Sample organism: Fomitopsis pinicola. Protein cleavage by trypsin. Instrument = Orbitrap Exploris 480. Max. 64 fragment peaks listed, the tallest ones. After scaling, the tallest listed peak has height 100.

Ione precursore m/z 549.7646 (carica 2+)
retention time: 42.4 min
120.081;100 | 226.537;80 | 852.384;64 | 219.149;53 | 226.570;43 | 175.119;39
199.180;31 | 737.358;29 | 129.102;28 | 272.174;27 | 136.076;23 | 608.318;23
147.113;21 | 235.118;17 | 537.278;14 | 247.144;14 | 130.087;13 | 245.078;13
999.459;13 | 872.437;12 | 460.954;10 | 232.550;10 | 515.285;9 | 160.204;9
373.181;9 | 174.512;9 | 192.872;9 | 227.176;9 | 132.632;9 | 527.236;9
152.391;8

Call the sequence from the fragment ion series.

Charge 2+ and m/z 549.7646 put the neutral mass of the precursor at 1097.515 Da.

Beginning at water plus a proton (19.018), read the y ions from the C-terminus:
y1 175.119: +156.101 = R
y ion 537.278: +362.159 = an unread stretch
y ion 608.318: +71.040 = A
y ion 737.358: +129.040 = E
y ion 852.384: +115.026 = D
y ion 999.459: +147.075 = F
Interval from the last y ion to the full peptide (MH+): 99.06 = V

Reading, N- to C-terminus: VFDEA[gap 362.159]R (unresolved stretches are given as masses).

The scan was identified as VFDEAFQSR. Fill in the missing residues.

362.159 = FQS (calculated 362.159)
The peptide's calculated mass is 1097.514 Da.

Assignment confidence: 0.99
Matched peaks: 120.081 -> immonium F, 852.384 -> y7, 219.149 -> a2, 175.119 -> y1, 737.358 -> y6, 608.318 -> y5, 537.278 -> y4, 247.144 -> b2, 245.078 -> int. DE, 999.459 -> y8, 373.181 -> y3-NH3